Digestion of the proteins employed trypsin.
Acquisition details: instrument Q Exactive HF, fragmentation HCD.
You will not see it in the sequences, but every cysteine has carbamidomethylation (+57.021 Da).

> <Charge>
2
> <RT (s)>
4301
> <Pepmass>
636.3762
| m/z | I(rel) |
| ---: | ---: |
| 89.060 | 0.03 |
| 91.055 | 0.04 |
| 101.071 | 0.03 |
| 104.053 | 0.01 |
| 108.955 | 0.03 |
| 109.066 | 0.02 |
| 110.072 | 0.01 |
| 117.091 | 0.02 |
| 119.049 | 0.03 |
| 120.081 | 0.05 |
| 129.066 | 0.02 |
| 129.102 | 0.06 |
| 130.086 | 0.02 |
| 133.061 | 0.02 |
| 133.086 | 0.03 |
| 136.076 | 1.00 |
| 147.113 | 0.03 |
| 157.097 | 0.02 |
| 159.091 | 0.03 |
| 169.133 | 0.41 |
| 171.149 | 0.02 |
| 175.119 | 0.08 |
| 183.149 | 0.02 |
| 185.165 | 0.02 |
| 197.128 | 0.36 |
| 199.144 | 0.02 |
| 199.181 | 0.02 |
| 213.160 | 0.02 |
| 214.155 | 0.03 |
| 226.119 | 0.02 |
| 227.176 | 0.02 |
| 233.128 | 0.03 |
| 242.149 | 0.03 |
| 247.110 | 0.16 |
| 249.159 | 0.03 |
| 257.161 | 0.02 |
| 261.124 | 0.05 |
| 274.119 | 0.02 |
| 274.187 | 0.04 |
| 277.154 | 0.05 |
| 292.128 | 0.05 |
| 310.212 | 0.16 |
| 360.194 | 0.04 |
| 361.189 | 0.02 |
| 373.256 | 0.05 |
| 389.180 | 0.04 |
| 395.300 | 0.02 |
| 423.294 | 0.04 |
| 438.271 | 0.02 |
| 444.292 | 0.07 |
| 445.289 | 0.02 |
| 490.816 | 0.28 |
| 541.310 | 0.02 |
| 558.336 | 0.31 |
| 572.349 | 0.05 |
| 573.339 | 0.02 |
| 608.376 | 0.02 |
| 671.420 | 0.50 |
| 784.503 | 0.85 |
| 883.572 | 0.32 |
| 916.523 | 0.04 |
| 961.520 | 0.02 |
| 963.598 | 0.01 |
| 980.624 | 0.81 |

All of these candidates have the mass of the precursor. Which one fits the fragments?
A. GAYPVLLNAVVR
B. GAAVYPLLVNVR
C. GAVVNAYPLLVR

Selected: A, GAYPVLLNAVVR. b and y ions matched in the spectrum: 14 for A, 4 for B and 4 for C.

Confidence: firm, 99%
Peaks accounted for: {"101.071": "a2", "129.066": "b2", "136.076": "immonium Y", "169.133": "internal PV-CO", "171.149": "internal VV-CO", "175.119": "y1", "185.165": "internal VL-CO", "197.128": "internal PV", "199.144": "internal VV", "199.181": "internal LL-CO", "213.160": "internal VL", "227.176": "internal LL", "233.128": "internal YP-CO", "257.161": "y2-NH3", "261.124": "internal YP", "274.119": "b3-H2O", "274.187": "y2", "292.128": "b3", "310.212": "internal PVL", "360.194": "internal YPV", "361.189": "a4", "373.256": "y3", "389.180": "b4", "423.294": "internal PVLL", "444.292": "y4", "490.816": "y9 2+", "541.310": "y5-NH3", "558.336": "y5", "572.349": "y10 2+", "608.376": "internal PVLLNA", "671.420": "y6", "784.503": "y7", "883.572": "y8", "963.598": "y9-NH3", "980.624": "y9"}